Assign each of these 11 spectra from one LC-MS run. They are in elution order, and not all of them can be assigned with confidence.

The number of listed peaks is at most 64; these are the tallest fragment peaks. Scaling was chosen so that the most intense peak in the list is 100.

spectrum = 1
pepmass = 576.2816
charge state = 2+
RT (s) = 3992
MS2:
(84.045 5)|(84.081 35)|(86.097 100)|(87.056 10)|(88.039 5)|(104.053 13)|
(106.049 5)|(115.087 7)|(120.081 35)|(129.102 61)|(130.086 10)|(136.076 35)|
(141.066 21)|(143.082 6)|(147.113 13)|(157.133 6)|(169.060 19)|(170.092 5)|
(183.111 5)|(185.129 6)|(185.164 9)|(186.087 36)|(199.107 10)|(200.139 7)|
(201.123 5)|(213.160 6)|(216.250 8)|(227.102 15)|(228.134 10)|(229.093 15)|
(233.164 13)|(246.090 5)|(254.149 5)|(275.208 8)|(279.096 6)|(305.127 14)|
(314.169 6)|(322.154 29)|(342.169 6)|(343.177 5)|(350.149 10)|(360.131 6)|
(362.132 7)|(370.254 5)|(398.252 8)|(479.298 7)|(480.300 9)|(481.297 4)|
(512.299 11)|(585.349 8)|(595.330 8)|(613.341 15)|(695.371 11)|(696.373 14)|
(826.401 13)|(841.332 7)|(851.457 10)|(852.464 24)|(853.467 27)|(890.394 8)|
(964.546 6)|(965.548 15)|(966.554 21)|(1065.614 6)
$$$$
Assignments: -
Matches: not identified

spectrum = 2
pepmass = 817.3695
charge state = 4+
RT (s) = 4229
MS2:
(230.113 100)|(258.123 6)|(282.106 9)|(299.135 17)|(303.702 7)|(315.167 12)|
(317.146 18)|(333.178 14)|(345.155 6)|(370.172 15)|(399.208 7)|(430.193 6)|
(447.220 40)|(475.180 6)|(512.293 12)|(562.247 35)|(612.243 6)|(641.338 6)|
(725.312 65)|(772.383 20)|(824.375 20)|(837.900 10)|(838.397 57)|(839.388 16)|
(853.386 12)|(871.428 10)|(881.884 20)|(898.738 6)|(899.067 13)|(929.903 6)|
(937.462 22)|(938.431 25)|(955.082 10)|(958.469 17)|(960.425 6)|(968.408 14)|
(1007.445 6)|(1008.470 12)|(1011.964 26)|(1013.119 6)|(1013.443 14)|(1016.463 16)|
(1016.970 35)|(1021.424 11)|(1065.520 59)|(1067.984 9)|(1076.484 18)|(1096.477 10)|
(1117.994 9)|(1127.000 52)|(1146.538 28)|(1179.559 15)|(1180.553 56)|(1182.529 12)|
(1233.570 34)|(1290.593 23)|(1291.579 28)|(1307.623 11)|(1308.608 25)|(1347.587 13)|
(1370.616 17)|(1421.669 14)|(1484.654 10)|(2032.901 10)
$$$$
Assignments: -
Matches: no peptide assigned
Some peaks fit a peptide that may have been co-isolated: AQTEFLDYNHSGMSVMELSHR, charge 3, m/z 818.04; its peaks: y3+ = 399.208 | b4+ = 430.193 | y4+ = 512.293 | y5+ = 641.338 | y6+ = 772.383 | y10+ = 1146.538 | y11+ = 1233.570

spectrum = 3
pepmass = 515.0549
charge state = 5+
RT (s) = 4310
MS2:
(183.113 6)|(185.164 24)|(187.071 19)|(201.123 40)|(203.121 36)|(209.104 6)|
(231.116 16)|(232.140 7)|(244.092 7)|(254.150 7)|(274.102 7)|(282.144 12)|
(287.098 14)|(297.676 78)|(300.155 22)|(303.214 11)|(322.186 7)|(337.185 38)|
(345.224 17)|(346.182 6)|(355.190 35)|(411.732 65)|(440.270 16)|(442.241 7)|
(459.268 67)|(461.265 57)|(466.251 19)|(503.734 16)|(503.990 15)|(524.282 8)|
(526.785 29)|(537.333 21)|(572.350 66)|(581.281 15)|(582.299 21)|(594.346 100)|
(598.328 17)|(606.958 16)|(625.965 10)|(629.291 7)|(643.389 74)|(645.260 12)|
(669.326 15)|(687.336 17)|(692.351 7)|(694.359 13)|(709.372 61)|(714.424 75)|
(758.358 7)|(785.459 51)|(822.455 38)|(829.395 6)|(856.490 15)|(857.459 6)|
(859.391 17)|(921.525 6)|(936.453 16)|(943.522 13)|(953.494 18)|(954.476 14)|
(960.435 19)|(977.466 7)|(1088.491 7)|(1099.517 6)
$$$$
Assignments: -
Matches: unidentified
Some peaks fit a peptide that may have been co-isolated: EGLMTTIHAYTGDQMVLDGPHRK, charge 5, m/z 514.85; its peaks: b2+ = 187.071 | b3+ = 300.155 | y2+ = 303.214 | y3+ = 440.270 | y5+ = 594.346 | y6+ = 709.372 | y7+ = 822.455 | y8+ = 921.525 | b9+ = 954.476

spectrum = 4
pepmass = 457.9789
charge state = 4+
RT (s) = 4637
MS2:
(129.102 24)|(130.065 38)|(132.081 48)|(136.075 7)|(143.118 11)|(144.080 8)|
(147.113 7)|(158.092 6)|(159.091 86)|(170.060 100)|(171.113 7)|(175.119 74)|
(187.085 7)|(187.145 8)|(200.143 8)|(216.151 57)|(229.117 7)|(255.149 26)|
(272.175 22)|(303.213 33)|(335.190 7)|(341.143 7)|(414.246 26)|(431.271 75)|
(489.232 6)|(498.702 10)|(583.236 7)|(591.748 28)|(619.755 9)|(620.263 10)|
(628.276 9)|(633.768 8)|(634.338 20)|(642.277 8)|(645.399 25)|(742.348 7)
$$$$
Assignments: -
Matches: none found

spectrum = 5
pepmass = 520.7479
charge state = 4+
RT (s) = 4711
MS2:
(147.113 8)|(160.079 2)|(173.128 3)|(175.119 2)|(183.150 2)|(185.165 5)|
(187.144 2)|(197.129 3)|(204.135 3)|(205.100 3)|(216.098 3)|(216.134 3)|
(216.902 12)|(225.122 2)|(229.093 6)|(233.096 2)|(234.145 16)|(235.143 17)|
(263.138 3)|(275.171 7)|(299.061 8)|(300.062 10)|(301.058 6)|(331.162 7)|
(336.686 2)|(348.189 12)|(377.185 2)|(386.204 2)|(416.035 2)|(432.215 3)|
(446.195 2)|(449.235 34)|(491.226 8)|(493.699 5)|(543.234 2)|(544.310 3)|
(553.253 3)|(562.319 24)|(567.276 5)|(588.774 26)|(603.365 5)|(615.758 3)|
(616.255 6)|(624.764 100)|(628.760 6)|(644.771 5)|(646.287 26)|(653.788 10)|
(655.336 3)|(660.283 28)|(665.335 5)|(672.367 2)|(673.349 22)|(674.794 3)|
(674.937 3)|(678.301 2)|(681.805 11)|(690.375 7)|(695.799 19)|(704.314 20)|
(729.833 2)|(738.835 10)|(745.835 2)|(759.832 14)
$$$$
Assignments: y1+ = 147.113 | y12++ = 681.805 | y13++ = 738.835 | y13-H2O++ = 729.833 | a2+ = 185.165
Matches: {"VIYGNGNNKEDGSEGVHYK": 0.25}

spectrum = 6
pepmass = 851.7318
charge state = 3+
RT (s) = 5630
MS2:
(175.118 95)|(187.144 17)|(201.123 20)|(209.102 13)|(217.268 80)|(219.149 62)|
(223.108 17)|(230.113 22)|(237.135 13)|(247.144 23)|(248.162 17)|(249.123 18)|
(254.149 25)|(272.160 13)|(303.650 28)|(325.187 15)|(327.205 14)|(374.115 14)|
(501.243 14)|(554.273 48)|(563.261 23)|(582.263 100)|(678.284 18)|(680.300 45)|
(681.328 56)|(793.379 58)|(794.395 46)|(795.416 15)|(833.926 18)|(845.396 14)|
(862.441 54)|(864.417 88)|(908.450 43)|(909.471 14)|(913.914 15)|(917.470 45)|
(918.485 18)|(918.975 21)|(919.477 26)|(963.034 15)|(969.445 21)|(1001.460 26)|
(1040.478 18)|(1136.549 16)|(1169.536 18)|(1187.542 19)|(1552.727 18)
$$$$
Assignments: -
Matches: not identified

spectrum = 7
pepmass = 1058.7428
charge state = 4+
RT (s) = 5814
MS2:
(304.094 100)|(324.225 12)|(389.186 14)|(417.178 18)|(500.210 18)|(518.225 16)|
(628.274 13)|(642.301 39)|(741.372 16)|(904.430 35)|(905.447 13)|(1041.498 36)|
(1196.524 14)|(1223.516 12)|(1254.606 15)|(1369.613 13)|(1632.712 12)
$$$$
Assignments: -
Matches: none found

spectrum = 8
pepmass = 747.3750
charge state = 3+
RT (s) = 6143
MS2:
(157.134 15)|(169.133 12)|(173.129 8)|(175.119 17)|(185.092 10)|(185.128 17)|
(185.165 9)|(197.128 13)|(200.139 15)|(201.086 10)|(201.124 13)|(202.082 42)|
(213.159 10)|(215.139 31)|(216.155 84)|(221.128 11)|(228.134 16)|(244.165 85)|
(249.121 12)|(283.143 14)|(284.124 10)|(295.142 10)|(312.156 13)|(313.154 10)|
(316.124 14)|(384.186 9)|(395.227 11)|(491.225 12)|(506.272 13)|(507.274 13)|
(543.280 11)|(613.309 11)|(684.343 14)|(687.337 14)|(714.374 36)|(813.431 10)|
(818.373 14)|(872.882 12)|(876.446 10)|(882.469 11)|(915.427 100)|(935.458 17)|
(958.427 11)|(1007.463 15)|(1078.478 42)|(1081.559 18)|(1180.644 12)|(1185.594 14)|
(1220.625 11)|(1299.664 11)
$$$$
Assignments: -
Matches: unassigned

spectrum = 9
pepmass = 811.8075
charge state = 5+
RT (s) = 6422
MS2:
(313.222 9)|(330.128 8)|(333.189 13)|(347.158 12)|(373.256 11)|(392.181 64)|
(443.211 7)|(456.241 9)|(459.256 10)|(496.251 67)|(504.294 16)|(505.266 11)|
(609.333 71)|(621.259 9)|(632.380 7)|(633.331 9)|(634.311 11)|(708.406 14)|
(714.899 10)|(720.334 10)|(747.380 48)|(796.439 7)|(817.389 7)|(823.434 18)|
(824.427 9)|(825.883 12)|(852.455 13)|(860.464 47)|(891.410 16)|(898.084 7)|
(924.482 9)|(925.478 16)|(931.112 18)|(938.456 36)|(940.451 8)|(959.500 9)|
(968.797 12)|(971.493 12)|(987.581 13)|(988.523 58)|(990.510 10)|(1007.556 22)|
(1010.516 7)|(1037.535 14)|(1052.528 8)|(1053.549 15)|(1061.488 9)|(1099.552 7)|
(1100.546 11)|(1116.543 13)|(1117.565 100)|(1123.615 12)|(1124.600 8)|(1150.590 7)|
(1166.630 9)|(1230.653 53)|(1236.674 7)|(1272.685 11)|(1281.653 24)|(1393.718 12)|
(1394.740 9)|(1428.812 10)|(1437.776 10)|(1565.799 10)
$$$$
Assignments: -
Matches: no peptide assigned

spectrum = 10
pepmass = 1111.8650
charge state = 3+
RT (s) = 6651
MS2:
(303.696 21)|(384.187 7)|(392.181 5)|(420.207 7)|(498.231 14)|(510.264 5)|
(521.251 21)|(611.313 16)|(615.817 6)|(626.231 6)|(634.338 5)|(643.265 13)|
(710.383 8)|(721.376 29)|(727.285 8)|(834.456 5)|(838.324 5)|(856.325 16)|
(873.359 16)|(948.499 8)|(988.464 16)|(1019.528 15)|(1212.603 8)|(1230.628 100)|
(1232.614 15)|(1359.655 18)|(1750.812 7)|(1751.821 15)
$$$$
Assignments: -
Matches: unknown

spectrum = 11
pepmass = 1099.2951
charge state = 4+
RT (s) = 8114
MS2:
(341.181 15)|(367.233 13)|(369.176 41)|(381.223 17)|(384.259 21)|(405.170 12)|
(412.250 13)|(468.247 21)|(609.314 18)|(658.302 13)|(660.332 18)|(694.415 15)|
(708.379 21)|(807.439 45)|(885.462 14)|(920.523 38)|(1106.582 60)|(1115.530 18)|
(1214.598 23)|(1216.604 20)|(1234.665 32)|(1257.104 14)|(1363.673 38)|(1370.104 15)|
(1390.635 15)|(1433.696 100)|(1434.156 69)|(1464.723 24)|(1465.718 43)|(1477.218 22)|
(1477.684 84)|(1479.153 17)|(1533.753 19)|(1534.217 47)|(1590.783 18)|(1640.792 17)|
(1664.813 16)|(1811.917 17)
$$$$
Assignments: -
Matches: no confident match

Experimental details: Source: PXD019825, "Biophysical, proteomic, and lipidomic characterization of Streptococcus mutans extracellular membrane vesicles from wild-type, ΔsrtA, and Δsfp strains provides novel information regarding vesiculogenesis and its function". The specimen is from Streptococcus mutans serotype C. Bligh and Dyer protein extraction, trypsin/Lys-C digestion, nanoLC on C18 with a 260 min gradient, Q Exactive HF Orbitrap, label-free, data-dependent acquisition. Recorded for this sample: material: cytoplasmic membrane; medium: Terleckyj defined medium; genotype: srtA deletion. Digestion: trypsin. These spectra were measured on Q Exactive HF.